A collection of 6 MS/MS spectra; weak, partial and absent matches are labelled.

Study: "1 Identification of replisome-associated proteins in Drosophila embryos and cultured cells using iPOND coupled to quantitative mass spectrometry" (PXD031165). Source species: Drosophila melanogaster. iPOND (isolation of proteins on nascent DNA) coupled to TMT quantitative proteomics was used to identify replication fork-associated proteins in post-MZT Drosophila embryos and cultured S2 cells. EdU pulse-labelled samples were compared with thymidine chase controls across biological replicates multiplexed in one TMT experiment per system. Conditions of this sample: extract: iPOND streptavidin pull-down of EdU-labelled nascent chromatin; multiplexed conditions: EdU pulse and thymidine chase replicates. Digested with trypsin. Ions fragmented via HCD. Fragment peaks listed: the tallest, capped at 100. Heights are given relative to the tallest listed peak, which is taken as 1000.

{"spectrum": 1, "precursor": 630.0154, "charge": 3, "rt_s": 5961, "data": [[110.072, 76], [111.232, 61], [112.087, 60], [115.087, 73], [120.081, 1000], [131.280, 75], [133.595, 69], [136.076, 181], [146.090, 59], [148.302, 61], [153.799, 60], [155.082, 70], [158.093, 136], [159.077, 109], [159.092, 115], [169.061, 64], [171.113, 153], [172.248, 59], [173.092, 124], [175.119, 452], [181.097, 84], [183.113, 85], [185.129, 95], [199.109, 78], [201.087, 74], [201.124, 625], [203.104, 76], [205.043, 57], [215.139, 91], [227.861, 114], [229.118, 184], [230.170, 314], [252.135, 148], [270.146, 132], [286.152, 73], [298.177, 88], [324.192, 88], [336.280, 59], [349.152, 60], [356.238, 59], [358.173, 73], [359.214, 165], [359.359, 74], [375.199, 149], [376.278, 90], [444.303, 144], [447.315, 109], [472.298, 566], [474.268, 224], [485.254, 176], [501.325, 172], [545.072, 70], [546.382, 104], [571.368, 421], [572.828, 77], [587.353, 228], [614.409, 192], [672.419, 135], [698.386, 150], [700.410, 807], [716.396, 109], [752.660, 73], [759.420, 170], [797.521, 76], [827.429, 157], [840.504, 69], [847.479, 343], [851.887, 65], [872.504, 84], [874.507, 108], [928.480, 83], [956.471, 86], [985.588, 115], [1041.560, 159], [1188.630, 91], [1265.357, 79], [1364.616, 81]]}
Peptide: [+229.1629]-ELVEFLTE[-18.0106]EIVAER (prob. 55%) / [+229.1629]-ELVEFLT[-18.0106]EEIVAER (prob. 20%) / [+229.1629]-ELVEFLTEE[-18.0106]IVAER (prob. 15%)
Too few site-determining ions to place the modification firmly.
Fragment matches (first sequence):
* 175.119 = y1
* 375.199 = y3
* 474.268 = y4
* 587.353 = y5
* 716.396 = y6
* 827.429 = y7
* 928.480 = y8
* 1041.560 = y9
* 1188.630 = y10
* 359.214 = b1
* 472.298 = b2
* 571.368 = b3
* 700.410 = b4
* 847.479 = b5
* 158.093 = y1-NH3
* 286.152 = y2-H2O
* 358.173 = y3-NH3
* 698.386 = y6-H2O
* 444.303 = a2
* 672.419 = a4
* 171.113 = internal-VA
* 173.092 = internal-AE-CO
* 201.087 = internal-AE
* 201.124 = internal-VE-CO
* 215.139 = internal-LT
* 229.118 = internal-VE
* 112.087 = imm. R-NH3
* 120.081 = imm. F
* 230.170 = intact tag

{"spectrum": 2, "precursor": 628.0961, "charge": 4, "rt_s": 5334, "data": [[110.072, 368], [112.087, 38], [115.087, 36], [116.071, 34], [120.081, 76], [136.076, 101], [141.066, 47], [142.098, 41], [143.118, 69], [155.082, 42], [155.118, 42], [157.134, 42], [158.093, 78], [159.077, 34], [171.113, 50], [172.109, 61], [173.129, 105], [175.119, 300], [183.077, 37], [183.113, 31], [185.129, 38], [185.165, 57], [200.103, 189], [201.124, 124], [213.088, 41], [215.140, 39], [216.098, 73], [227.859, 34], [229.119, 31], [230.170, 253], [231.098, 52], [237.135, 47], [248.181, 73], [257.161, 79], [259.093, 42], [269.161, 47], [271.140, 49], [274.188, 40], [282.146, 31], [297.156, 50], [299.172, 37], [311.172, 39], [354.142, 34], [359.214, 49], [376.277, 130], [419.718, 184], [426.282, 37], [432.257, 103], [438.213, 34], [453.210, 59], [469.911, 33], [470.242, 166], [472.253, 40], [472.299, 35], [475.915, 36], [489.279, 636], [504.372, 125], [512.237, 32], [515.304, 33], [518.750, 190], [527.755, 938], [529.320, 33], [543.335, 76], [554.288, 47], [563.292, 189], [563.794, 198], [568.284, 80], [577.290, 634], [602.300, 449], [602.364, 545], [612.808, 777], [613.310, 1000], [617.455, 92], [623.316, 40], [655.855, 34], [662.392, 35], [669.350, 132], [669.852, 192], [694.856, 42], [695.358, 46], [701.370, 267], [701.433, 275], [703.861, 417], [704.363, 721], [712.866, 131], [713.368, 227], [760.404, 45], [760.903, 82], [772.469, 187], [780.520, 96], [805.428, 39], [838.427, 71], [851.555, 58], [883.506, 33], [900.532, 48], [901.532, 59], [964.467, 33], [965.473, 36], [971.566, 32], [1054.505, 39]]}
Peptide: [+229.1629]-EGADVHTDVAISLAQAVLGGTVR selected as M+1 (prob. 99%)
Cleavages seen: 19 of 22
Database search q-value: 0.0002
Protein: DnaJ homolog l(2)tid, mitochondrial (l(2)tid-RC, D6W4V2)
Taxon: Drosophila melanogaster
Order not fixed by the main ion series: G2-D4, G20-T21
Fragment matches:
* 175.119 = y1
* 274.188 = y2
* 432.257 = y4
* 489.279 = y5
* 602.364 = y6
* 701.433 = y7
* 772.469 = y8
* 900.532 = y9
* 971.566 = y10
* 359.214 = b1
* 602.300 = b4
* 701.370 = b5
* 838.427 = b6
* 419.718 = b6 2+
* 470.242 = b7 2+
* 1054.505 = b8
* 527.755 = b8 2+
* 577.290 = b9 2+
* 612.808 = b10 2+
* 669.350 = b11 2+
* 712.866 = b12 2+
* 158.093 = y1-NH3
* 257.161 = y2-NH3
* 472.253 = y5-NH3
* 883.506 = y9-NH3
* 518.750 = b8-H2O 2+
* 568.284 = b9-H2O 2+
* 703.861 = b12-H2O 2+
* 760.404 = b13-H2O 2+
* 141.066 = internal-GT-H2O
* 143.118 = internal-VA-CO
* 157.134 = internal-AI-CO
* 159.077 = internal-GT
* 171.113 = internal-VA
* 172.109 = internal-AQ-CO
* 173.129 = internal-IS-CO
* 183.113 = internal-IS-H2O
* 185.129 = internal-AI
* 200.103 = internal-AQ
* 201.124 = internal-IS
* 216.098 = internal-GGT
* 237.135 = internal-VH
* 271.140 = internal-AQA
* 299.172 = internal-QAV
* 354.142 = internal-HTD
* 453.210 = internal-DVHT
* 110.072 = imm. H
* 112.087 = imm. R-NH3
* 230.170 = intact tag
* 613.310 = b10 2+ isotope
* 669.852 = b11 2+ isotope
* 704.363 = b12-H2O 2+ isotope
* 713.368 = b12 2+ isotope
* 760.903 = b13-H2O 2+ isotope
* 901.532 = y9 isotope

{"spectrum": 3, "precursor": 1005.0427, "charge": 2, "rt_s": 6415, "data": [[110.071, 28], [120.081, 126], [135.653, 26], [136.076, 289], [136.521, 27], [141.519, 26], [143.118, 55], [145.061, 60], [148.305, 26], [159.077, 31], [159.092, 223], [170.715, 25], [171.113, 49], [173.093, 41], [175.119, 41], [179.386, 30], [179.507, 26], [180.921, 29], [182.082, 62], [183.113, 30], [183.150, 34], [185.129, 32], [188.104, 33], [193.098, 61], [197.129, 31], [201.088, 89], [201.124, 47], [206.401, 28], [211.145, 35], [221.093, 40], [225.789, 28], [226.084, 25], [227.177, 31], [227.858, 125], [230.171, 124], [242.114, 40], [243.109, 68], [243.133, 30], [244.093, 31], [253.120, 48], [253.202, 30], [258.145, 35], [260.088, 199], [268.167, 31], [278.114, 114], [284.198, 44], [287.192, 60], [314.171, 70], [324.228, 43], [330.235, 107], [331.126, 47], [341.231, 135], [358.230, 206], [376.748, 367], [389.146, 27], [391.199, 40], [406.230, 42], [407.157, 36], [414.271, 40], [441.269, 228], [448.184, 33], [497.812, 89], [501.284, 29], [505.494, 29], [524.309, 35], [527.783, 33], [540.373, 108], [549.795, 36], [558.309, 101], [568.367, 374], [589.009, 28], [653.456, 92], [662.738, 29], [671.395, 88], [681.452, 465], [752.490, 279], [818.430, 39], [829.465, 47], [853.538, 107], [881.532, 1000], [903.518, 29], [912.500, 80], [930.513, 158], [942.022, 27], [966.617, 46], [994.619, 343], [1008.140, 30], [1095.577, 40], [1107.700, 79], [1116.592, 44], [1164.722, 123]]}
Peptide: [+229.1629]-GAPILAEILGYGLSGDAY (prob. 99%)
Precursor mass error: -0.6 ppm
Cleavages seen: 11 of 17
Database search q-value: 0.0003
Order not fixed by the main ion series: P3-I4, Y11-D16
Fragment matches:
* 182.082 = y1
* 253.120 = y2
* 287.192 = b1
* 358.230 = b2
* 568.367 = b4
* 681.452 = b5
* 752.490 = b6
* 881.532 = b7
* 994.619 = b8
* 1107.700 = b9
* 1164.722 = b10
* 407.157 = y4-H2O
* 330.235 = a2
* 540.373 = a4
* 653.456 = a5
* 853.538 = a7
* 966.617 = a8
* 143.118 = internal-LG-CO
* 145.061 = internal-SG
* 171.113 = internal-LG
* 173.093 = internal-AE-CO
* 183.113 = internal-LS-H2O
* 183.150 = internal-PI-CO
* 185.129 = internal-LA
* 193.098 = internal-GY-CO
* 201.088 = internal-AE
* 201.124 = internal-LS
* 211.145 = internal-PI
* 221.093 = internal-GY
* 227.177 = internal-IL
* 243.133 = internal-EI
* 244.093 = internal-GDA
* 258.145 = internal-GLS
* 260.088 = internal-SGD
* 278.114 = internal-GYG
* 284.198 = internal-ILG
* 314.171 = internal-LAE
* 324.228 = internal-PIL
* 331.126 = internal-SGDA
* 391.199 = internal-LGYG
* 524.309 = internal-PILAE
* 136.076 = imm. Y
* 230.171 = intact tag

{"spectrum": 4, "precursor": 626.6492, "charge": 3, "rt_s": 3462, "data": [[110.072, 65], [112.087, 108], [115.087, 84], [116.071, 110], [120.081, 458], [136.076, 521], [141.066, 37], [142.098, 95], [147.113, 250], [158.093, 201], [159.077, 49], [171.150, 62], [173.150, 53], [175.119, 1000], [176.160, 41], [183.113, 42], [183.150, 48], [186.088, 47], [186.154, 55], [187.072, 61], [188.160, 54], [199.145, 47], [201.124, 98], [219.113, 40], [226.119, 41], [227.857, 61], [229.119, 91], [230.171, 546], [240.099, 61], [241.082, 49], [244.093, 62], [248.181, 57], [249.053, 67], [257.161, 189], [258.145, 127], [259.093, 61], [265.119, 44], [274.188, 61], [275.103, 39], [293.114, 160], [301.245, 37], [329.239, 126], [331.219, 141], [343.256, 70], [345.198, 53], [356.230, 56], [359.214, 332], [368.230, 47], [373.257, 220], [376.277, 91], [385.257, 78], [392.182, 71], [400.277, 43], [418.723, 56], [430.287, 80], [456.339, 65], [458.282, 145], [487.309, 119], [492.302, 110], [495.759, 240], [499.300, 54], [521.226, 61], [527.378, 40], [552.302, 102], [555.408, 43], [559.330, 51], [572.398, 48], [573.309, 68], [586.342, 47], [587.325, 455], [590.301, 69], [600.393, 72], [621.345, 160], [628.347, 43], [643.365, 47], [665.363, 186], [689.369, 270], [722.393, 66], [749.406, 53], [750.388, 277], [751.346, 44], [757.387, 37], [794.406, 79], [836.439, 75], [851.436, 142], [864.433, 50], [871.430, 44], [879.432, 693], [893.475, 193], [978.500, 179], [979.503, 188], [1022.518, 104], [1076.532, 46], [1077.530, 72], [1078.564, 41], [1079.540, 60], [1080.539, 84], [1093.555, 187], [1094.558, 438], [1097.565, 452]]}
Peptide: [+229.1629]-VYEQQENEENPLR selected as M+1 (prob. 99%)
Cleavages seen: 10 of 12
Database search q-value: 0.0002
Order not fixed by the main ion series: Q5-E6, P11-L12
Fragment matches:
* 175.119 = y1
* 385.257 = y3
* 499.300 = y4
* 628.347 = y5
* 757.387 = y6
* 871.430 = y7
* 329.239 = b1
* 492.302 = b2
* 621.345 = b3
* 749.406 = b4
* 158.093 = y1-NH3
* 368.230 = y3-NH3
* 301.245 = a1
* 112.087 = imm. R-NH3
* 136.076 = imm. Y
* 230.171 = intact tag

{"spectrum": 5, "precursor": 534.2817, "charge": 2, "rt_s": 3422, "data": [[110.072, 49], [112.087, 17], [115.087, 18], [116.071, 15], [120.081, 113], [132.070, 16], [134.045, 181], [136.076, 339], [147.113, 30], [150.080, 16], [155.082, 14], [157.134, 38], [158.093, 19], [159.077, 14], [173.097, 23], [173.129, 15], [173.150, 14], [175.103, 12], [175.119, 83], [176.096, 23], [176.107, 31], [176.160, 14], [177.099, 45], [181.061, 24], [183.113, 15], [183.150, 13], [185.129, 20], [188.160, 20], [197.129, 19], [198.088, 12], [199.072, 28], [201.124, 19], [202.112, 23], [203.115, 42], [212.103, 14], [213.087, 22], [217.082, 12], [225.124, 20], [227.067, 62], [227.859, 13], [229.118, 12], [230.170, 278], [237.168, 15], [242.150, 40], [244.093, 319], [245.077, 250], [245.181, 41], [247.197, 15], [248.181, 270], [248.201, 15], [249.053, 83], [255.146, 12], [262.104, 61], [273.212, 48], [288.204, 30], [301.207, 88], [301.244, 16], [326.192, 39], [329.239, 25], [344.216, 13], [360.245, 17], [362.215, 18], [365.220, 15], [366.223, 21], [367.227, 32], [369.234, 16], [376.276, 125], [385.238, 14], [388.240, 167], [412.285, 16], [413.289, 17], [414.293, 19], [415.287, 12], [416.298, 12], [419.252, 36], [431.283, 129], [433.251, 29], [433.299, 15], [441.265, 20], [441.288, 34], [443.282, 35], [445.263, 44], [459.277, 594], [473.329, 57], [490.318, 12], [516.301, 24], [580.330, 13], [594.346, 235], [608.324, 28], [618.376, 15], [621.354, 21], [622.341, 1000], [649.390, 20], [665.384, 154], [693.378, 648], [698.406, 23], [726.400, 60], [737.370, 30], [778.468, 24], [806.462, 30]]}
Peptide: [+229.1629]-ASAYALQD (prob. 99%)
Precursor mass error: -0.9 ppm
Cleavages seen: 7 of 7
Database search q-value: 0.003
Protein: Dihydrolipoyllysine-residue succinyltransferase component of 2-oxoglutarate dehydrogenase complex, mitochondrial (Dlst, Q9VGQ1)
Taxon: Drosophila melanogaster
Order not fixed by the main ion series: none
Fragment matches:
* 134.045 = y1
* 262.104 = y2
* 301.207 = b1
* 388.240 = b2
* 459.277 = b3
* 622.341 = b4
* 693.378 = b5
* 806.462 = b6
* 244.093 = y2-H2O
* 245.077 = y2-NH3
* 441.265 = b3-H2O
* 273.212 = a1
* 360.245 = a2
* 431.283 = a3
* 594.346 = a4
* 665.384 = a5
* 778.468 = a6
* 157.134 = internal-AL-CO
* 159.077 = internal-SA
* 185.129 = internal-AL
* 242.150 = internal-LQ
* 136.076 = imm. Y
* 230.170 = intact tag

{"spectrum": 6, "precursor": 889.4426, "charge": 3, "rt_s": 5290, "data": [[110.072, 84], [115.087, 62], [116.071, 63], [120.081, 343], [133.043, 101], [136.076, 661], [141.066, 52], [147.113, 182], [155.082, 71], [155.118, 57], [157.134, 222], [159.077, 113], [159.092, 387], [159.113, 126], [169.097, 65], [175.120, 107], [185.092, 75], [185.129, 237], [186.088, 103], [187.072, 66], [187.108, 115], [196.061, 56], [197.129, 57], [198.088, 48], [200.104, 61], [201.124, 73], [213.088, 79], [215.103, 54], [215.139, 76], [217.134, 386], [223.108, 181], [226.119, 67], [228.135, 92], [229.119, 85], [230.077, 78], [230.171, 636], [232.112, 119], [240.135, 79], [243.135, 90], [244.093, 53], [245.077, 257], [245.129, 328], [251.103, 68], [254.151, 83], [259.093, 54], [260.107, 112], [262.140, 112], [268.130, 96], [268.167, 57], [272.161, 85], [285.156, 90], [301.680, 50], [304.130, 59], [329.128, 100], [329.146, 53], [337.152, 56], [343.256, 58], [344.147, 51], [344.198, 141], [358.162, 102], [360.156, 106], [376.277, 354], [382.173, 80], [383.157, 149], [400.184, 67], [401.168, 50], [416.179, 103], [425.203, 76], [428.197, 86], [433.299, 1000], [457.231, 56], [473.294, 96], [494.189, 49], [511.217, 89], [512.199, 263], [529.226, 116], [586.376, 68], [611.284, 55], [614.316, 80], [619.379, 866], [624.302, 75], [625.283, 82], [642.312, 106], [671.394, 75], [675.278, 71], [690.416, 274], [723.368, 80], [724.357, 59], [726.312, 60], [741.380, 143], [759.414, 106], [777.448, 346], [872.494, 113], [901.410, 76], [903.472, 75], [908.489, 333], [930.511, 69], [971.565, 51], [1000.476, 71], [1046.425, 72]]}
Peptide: QGVDEIVC[+57.0215]VSVNDPFVMSAWGK[+229.1629] (prob. 99%)
Precursor mass error: -0.9 ppm
Cleavages seen: 14 of 21
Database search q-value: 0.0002
Protein: Peroxiredoxin-5 (Prx5, Q960M4)
Taxon: Drosophila melanogaster
Order not fixed by the main ion series: Q1-G2, S10-V16
Fragment matches:
* 376.277 = y1
* 433.299 = y2
* 619.379 = y3
* 690.416 = y4
* 777.448 = y5
* 908.489 = y6
* 186.088 = b2
* 285.156 = b3
* 400.184 = b4
* 529.226 = b5
* 642.312 = b6
* 741.380 = b7
* 901.410 = b8
* 1000.476 = b9
* 301.680 = y3-NH3 2+
* 268.130 = b3-NH3
* 382.173 = b4-H2O
* 383.157 = b4-NH3
* 511.217 = b5-H2O
* 512.199 = b5-NH3
* 624.302 = b6-H2O
* 625.283 = b6-NH3
* 723.368 = b7-H2O
* 724.357 = b7-NH3
* 614.316 = a6
* 141.066 = internal-SA-H2O
* 159.077 = internal-SA
* 159.113 = internal-VS-CO
* 169.097 = internal-VS-H2O
* 185.092 = internal-DP-CO
* 187.108 = internal-VS
* 213.088 = internal-DP
* 215.103 = internal-VD
* 215.139 = internal-EI-CO
* 217.134 = internal-PF-CO
* 230.077 = internal-ND
* 232.112 = internal-VC[+57.0215]-CO
* 243.135 = internal-EI
* 245.077 = internal-DE
* 245.129 = internal-PF
* 260.107 = internal-VC[+57.0215]
* 329.146 = internal-VND
* 344.147 = internal-VDE
* 344.198 = internal-PFV
* 358.162 = internal-DEI
* 360.156 = internal-DPF
* 401.168 = internal-GVDE
* 416.179 = internal-SVND
* 457.231 = internal-VDEI
* 120.081 = imm. F
* 133.043 = imm. C(cam)
* 159.092 = imm. W
* 230.171 = intact tag